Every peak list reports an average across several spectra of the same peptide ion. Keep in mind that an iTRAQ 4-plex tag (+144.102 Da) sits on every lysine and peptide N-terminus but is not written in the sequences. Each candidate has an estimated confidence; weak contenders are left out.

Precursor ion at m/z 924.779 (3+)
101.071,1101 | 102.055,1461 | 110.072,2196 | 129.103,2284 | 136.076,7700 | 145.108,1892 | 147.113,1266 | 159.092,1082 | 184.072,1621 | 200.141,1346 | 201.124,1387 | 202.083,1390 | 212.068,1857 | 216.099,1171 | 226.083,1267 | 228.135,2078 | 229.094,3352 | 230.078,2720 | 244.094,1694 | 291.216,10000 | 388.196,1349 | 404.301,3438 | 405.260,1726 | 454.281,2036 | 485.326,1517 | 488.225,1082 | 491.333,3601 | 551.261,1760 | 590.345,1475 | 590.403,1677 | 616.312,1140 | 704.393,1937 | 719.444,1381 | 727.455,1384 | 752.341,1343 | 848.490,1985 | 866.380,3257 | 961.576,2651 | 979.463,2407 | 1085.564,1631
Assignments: 102.055 [imm E], 136.076 [imm Y], 145.108 [cleaved tag], 184.072 [internal SN-18], 200.141 [internal NI-28], 201.124 [internal SL], 202.083 [internal SN], 228.135 [internal NI], 229.094 [internal NN], 230.078 [internal ND], 291.216 [y1], 388.196 [b2], 404.301 [y2], 491.333 [y3], 551.261 [b3], 590.403 [y4], 719.444 [y5], 752.341 [b5], 848.490 [y6], 866.380 [b6], 961.576 [y7], 979.463 [b7]
ID: NEYSNNINNNDM[+15.9949]DIIEEVSLK
Probability: 0.99
Theoretical neutral mass: 2771.3163 Da | Share of listed intensity explained: 68% | Order taken from the database: N1-E2, S4-N5, N8-I14

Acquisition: Sample origin: Plasmodium falciparum. Fragmentation used: HCD.